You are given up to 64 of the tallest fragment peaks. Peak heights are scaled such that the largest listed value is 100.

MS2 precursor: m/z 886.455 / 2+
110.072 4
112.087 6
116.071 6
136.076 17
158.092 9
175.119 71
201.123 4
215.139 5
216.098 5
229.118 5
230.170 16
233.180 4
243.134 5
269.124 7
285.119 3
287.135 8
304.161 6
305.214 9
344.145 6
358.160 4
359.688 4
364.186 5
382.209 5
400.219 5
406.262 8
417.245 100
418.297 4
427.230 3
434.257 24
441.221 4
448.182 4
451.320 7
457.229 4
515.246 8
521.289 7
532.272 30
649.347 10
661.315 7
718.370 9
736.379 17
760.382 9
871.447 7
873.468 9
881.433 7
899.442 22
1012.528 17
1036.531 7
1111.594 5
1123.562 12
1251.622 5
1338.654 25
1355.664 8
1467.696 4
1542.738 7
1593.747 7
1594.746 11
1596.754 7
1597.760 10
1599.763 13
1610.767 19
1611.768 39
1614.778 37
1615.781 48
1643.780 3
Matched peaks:
ion	m/z
y(1)	175.119
y(2)	304.161
y(3)	417.245
y(4)	532.272
y(5)	661.315
y(6)	760.382
y(7)	873.468
y(8)	1036.531
y(9)	1123.562
y(10)	1251.622
y(11)	1338.654
b(1)	434.257
b(2)	521.289
b(3)	649.347
b(4)	736.379
b(5)	899.442
b(6)	1012.528
b(7)	1111.594
b(9)	1355.664
y(1)-NH3	158.092
y(2)-NH3	287.135
y(3)-NH3	400.219
y(4)-NH3	515.246
b(4)-H2O	718.370
b(5)-H2O	881.433
a(1)	406.262
a(5)	871.447
int VE-CO	201.123
int LE-CO	215.139
int SQ	216.098
int VE	229.118
int LE	243.134
int VED	344.145
int EDL	358.160
int SYL	364.186
int LVED	457.229
immonium R-NH3	112.087
immonium Y	136.076
tag ion	305.214
Sequence: [TMTpro]-ESQSYLVEDLER
Probability: 0.99
Mods: a TMTpro tag on the N-terminus; Molecular formula: C70[13C]7H123N17[15N]2O28; Explained intensity: 66%; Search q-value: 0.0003; Source protein: Apoptosis-associated speck-like protein containing a CARD (PYCARD, Q9ULZ3); Location: 183-194; Order not shown by the fragments: none

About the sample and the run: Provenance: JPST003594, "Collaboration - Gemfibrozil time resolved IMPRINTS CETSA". organism=Homo sapiens. Recorded for this sample: strain: PC3; fraction: 18. For digestion, trypsin was used. Note that the data were acquired on Q Exactive with HCD fragmentation.